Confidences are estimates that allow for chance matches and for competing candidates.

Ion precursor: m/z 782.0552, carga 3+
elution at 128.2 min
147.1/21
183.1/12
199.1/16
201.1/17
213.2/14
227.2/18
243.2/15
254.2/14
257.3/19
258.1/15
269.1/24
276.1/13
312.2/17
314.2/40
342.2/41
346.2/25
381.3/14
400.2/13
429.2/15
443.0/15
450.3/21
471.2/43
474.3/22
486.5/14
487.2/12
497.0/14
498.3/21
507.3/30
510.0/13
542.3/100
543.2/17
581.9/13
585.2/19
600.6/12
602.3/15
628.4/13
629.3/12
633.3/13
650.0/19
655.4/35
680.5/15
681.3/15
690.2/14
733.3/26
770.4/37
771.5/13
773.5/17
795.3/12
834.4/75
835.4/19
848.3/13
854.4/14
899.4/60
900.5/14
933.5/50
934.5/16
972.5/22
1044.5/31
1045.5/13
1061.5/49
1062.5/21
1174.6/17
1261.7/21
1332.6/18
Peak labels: 147.1 y1 | 346.2 y3 | 474.3 y4 | 602.3 y5 | 733.3 y6 | 834.4 y7 | 933.5 y8 | 1061.5 y9 | 1174.6 y10 | 1261.7 y11 | 1332.6 y12 | 342.2 b2 | 471.2 b3 | 542.3 b4 | 655.4 b5 | 770.4 b6 | 899.4 b7 | 633.3 b11-18^2 | 201.1 a1 | 314.2 a2 | 543.2 b4 13C | 771.5 b6 13C | 835.4 y7 13C | 900.5 b7 13C | 934.5 y8 13C | 1062.5 y9 13C
First choice: C(nem)IEALDELASLQVTMQQAQK
Confidence: confident
Modifications: N-ethylmaleimide on C1
Elemental formula: C99H166N26O35S2
Backbone bonds with an ion: 17 of 19
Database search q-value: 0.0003
Observed mass: 2343.144 Da
Residues whose order the peaks leave open: C1-I2, A18-Q19

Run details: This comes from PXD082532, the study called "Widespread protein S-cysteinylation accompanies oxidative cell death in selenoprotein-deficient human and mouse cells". Species listed for the study: Homo sapiens and Mus musculus. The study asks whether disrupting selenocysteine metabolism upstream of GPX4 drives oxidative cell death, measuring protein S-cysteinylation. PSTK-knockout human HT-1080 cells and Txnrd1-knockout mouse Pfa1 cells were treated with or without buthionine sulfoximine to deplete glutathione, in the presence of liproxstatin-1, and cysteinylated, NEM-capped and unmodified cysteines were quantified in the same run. Sample conditions: extract: in-gel tryptic digest. Digestion was done with trypsin. The peptide ions were fragmented by HCD; the mass spectrometer was Orbitrap Fusion Lumos. Low-resolution MS/MS; allow 0.5 m/z on fragment masses.